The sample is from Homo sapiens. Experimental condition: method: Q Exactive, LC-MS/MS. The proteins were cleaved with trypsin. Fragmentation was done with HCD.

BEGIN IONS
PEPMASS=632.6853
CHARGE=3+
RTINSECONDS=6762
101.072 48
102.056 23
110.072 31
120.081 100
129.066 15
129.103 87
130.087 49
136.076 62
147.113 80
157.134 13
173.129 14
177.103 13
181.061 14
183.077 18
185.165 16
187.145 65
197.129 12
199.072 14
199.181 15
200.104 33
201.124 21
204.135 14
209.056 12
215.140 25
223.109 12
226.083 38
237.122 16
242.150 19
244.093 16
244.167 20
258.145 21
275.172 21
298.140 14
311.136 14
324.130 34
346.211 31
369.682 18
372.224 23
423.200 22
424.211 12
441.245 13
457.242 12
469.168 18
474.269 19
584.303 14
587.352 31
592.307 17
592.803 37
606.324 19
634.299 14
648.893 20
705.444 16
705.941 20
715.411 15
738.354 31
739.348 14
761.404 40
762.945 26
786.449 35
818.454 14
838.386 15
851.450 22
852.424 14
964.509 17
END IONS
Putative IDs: {"ENQDIRLLQAQLQAQK": "99%"}
Modified residues: none | Calculated mass: 1895.0225 Da | Error: +6.1 ppm | Cleavages seen: 10 of 15 | Order taken from the database: E1-N2, D4-I5, R6-Q9
Ion assignments: Imm-Q 101.072, a1 102.056, y1-H2O 129.103, y1-NH3 130.087, y1 147.113, b2-H2O 226.083, b2 244.093, y2-NH3 258.145, y2 275.172, y3 346.211, b6-H2O^2+ 369.682, internal LQAQ 441.245, y4-NH3 457.242, b4-H2O 469.168, y4 474.269, y5 587.352, y11^2+ 648.893, y6 715.411, b6-H2O 738.354, y13^2+ 762.945, y7 786.449, b7-NH3 852.424